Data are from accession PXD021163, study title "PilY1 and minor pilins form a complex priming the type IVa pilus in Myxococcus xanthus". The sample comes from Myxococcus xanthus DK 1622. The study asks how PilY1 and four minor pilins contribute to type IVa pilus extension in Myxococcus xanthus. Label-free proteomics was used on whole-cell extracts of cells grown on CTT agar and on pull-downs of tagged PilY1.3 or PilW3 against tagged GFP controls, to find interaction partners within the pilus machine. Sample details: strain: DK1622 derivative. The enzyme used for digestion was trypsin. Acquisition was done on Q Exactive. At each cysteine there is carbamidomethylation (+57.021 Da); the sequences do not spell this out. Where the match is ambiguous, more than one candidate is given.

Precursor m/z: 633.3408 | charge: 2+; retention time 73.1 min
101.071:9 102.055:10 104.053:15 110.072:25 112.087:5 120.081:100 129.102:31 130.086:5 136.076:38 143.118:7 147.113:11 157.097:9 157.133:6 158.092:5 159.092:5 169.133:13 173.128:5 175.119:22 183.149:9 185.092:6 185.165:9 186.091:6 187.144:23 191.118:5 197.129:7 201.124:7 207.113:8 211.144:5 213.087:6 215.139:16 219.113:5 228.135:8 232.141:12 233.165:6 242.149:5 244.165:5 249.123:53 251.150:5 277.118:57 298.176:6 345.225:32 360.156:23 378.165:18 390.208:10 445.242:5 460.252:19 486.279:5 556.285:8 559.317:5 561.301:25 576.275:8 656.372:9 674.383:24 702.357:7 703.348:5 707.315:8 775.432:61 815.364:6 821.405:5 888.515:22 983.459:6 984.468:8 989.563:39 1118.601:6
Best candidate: FETLTLTDLGR [near certain, 99%]
PTMs: none
Elemental formula: C56H92N14O19
Calculated monoisotopic mass: 1264.6663 Da
Precursor mass error: +0.6 ppm
Bond coverage: 10 of 10
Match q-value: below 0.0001
Protein match: Chaperonin GroEL 1 (groEL1, Q1D3Y5)
Protein positions: 309-319
Observed mass: 1264.667 Da
Peak annotations:
imm F 120.081
y7 775.432
b2 277.118
a2 249.123
y9 989.563
y3 345.225
y5 561.301
y6 674.383
int(TL-28) 187.144
b3-18 360.156
y1 175.119
y8 888.515
y4 460.252
b3 378.165
int(TL) 215.139
y2 232.141
imm E 102.055
y6-18 656.372
int(TL-18) 197.129
y10 1118.601
y1-17 158.092
imm R-17 112.087
y9-18^2+ 486.279
Probably mixed in: KQPSFNPIYIMADSGAR [z=3] - y4 390.208, y6 576.275, b6 702.357, y7 707.315, y9 983.459